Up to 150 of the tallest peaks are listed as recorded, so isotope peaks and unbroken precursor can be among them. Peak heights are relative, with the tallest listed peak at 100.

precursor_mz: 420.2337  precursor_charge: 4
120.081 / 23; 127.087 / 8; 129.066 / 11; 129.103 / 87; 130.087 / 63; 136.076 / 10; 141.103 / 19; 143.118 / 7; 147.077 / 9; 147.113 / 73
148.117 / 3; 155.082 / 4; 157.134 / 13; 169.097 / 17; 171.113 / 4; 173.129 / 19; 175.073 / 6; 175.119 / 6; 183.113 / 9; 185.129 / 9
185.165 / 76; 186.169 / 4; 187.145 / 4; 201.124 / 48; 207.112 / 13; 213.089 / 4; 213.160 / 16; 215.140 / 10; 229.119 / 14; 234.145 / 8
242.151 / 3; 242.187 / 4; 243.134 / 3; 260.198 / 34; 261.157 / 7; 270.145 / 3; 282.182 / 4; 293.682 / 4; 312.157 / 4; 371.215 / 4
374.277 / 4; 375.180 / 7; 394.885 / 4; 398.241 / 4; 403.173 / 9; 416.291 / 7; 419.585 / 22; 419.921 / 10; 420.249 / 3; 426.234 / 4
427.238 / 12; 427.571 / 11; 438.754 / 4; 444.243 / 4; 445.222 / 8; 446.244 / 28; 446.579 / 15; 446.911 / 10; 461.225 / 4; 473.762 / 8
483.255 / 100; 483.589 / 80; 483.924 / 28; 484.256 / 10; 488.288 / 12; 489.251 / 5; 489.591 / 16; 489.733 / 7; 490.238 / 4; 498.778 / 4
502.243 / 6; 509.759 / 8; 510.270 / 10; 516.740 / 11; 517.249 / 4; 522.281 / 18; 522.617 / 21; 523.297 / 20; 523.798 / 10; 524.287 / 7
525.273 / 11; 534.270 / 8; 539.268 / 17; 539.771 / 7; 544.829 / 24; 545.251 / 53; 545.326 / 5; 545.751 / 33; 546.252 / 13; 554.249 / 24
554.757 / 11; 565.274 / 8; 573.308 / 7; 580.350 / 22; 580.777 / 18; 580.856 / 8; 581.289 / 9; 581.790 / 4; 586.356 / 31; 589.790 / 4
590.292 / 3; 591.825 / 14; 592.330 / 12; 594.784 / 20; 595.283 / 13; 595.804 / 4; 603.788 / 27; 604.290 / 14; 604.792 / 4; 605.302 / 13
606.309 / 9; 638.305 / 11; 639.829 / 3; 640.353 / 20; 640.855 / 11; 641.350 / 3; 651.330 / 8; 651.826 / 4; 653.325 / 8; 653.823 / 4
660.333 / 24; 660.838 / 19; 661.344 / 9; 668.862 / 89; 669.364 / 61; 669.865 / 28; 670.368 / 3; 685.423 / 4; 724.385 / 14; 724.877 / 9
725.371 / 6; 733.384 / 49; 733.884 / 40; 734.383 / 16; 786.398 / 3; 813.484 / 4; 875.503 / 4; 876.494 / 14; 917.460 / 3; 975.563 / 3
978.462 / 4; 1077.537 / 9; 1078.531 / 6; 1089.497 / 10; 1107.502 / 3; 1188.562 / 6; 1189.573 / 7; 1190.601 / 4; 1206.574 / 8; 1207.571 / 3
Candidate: LVEGPHVREMNGVLK
Match confidence: secure, 99%
Mass error: +1.5 ppm; Bond coverage: 11 of 14; Species: Mus musculus; Precursor neutral mass: 1676.906 Da; Residues the ladder does not order: R8-N11
Fragment matches: 129.103 = y1-H2O, 130.087 = y1-NH3, 147.113 = y1, 148.117 = y1 13C, 185.165 = a2, 186.169 = a2 13C, 213.160 = b2, 242.187 = y2-H2O, 260.198 = y2, 394.885 = y10^3+, 416.291 = y4, 427.238 = y11^3+, 427.571 = y11^3+ 13C, 446.244 = y12^3+, 446.579 = y12^3+ 13C, 446.911 = y12^3+ 13C2, 473.762 = y8^2+, 522.281 = y14^3+, 522.617 = y14^3+ 13C, 523.297 = y9^2+, 523.798 = y9^2+ 13C, 591.825 = y10^2+, 592.330 = y10^2+ 13C, 640.353 = y11^2+, 640.855 = y11^2+ 13C, 651.330 = b12-H2O^2+, 651.826 = b12-H2O^2+ 13C, 660.333 = b12^2+, 660.838 = b12^2+ 13C, 661.344 = b12^2+ 13C2, 668.862 = y12^2+, 669.364 = y12^2+ 13C, 669.865 = y12^2+ 13C2, 670.368 = y12^2+ 13C3, 724.385 = y13-H2O^2+, 724.877 = y13-NH3^2+, 733.384 = y13^2+, 733.884 = y13^2+ 13C, 734.383 = y13^2+ 13C2

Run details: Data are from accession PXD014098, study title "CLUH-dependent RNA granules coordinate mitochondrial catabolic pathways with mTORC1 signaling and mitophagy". The sample under study is from Mus musculus. Sample details: material: primary hepatocytes; genotype: liver-specific Cluh knockout. Proteins were subjected to digestion with trypsin. Data were collected with HCD fragmentation on Q Exactive.